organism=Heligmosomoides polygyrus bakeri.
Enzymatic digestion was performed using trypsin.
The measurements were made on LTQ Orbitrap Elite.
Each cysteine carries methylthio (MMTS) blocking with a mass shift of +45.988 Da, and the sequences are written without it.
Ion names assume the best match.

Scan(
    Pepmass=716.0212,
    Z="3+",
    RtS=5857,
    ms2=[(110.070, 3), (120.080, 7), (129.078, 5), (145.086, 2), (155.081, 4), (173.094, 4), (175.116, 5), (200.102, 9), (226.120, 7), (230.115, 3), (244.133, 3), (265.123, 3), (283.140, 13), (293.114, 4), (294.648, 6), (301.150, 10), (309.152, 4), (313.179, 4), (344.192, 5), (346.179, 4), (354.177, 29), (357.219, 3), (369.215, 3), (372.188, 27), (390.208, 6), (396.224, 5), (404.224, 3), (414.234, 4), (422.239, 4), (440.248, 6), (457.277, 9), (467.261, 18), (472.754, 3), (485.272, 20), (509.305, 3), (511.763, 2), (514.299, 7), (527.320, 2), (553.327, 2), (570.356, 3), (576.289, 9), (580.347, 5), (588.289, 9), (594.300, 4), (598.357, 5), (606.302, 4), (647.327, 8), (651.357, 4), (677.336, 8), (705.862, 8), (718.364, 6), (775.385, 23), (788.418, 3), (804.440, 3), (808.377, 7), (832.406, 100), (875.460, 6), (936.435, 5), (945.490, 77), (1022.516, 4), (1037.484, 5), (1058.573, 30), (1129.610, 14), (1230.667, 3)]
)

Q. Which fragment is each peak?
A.
y1	175.116
y4	404.224
y5	606.302
y6	677.336
y7	808.377
y8	936.435
y9	1037.484
b2	200.102
b6	594.300
b7++	346.179
b8	804.440
y5-H2O	588.289
y5-H2O++	294.648
b6-H2O	576.289
b10-H2O++	472.754
int AAS	230.115
int GTPI	369.215
imm H	110.070
imm F	120.080

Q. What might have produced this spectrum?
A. {"AQHVGTPIASFTQMAW[Oxidation]AASR": 0.90}

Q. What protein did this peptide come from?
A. Venom allergen/ancylostoma secreted protein-like 1 isoform 1 (G4XWW3), residues 398 to 417; number of other genes with the same peptide: 2.